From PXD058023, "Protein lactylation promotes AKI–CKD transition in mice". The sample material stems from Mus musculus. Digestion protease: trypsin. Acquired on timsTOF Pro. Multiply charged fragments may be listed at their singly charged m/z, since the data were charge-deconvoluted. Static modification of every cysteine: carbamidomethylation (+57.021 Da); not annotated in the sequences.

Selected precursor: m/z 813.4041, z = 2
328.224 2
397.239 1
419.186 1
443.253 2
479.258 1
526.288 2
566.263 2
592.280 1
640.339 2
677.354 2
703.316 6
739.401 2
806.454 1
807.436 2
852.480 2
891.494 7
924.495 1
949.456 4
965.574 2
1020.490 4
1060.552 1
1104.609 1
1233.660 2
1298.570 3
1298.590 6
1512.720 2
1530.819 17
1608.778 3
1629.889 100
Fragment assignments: 419.186 is y3+ +EDR | 566.263 is y4+ +F | 703.316 is y5+ +H | 949.456 is y7+ +FV | 1020.490 is y8+ +A | 592.280 is y9++ +Y | 1298.570 is y10+ +D | 1512.720 is y11+ +K(hib) | 328.224 is b2+ +LK(hib) | 443.253 is b3+ +D | 677.354 is b5+ +YA | 1060.552 is b8+ +FVH
Peptide: LK(hib)DYAFVHFEDR - high
Formula: C76H108N18O22 | Precursor error: +3.1 ppm | Intensity explained: 16% | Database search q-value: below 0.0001 | Protein: Heterogeneous nuclear ribonucleoprotein Q (Hnrnpr, Q8VHM5) | Species: Mus musculus | Order not fixed by the main ion series: F6-V7, E10-R12